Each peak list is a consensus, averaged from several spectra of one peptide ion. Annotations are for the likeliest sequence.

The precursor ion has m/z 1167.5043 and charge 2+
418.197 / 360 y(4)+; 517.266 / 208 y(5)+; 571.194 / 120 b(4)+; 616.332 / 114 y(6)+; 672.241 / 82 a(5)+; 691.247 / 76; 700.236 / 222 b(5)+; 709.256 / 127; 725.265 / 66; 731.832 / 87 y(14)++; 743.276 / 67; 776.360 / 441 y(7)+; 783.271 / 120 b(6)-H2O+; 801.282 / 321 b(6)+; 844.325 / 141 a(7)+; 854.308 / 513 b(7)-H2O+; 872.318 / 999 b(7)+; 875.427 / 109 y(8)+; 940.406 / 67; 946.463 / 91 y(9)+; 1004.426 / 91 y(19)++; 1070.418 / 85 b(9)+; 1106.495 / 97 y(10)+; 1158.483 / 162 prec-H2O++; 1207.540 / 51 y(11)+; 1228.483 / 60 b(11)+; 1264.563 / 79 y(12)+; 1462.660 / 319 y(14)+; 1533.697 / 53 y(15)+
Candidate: YYEDETAPTGTC(cam)AVC(cam)VVGGER (99%)
PTMs: carbamidomethylation on C12 and carbamidomethylation on C15; Chemical formula: C97H148N26O37S2; Share of listed intensity explained: 92%; Cleavages seen: 14 of 20; Order not fixed by the main ion series: E3-D4, P8-T9, G18-R21

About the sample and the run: Organism of origin: Zea mays. Fragmentation technique: CID.